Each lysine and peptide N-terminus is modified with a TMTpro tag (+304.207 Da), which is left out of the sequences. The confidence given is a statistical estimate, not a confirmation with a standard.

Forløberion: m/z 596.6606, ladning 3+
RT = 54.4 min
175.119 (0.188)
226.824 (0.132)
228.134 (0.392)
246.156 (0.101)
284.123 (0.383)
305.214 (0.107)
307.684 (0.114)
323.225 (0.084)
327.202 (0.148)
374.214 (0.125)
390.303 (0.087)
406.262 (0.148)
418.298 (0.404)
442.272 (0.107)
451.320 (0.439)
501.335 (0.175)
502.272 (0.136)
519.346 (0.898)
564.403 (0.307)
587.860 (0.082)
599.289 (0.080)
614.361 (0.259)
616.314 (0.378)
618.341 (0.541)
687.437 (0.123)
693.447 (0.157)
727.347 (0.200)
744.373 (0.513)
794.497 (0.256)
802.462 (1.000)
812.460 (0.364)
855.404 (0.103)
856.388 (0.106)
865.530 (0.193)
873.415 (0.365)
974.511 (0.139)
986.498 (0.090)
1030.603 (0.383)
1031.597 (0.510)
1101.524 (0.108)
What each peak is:
- y1, 175.12
- y2, 246.16
- internal PAD, 284.12
- whole tag, 305.21
- y3, 374.21
- a1, 390.30
- b1, 418.30
- b2-H2O, 501.34
- y4, 502.27
- b2, 519.35
- y5-NH3, 599.29
- y5, 616.31
- b4, 687.44
- y6-NH3, 727.35
- y6, 744.37
- b5, 802.46
- y7-H2O, 855.40
- y7-NH3, 856.39
- y7, 873.42
- y8, 986.50
- y9, 1101.52
Rank 1: ITPADLEQNQQAR, 90%
Modified residues: only the fixed ones
Elemental formula: C69[13C]7H127N21[15N]2O26
Calculated monoisotopic mass: 1786.9498 Da
Precursor mass error: +5.7 ppm

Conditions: Digested with trypsin. Acquired on Orbitrap Fusion Lumos.